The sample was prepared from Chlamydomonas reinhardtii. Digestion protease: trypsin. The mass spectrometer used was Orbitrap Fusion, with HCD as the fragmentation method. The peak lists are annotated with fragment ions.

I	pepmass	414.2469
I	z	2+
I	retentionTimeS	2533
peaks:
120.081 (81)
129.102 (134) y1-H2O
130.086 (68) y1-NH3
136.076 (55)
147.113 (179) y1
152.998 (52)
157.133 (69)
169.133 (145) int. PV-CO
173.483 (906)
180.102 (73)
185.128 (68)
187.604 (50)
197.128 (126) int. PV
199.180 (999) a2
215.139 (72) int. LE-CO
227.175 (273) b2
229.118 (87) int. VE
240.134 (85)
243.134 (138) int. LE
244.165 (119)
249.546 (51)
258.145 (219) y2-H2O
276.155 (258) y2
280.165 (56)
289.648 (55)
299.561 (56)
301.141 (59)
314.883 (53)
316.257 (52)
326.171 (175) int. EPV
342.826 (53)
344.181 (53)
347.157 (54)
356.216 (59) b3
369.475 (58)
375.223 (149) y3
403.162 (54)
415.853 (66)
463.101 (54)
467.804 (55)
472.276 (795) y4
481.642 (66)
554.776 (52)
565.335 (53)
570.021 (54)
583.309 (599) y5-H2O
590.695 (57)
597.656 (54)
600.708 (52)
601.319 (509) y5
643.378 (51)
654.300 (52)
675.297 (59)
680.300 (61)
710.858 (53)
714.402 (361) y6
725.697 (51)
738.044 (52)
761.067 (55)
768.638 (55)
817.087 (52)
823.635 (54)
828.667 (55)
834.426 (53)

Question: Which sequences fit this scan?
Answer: LLEPVEK
Confidence in the match: near certain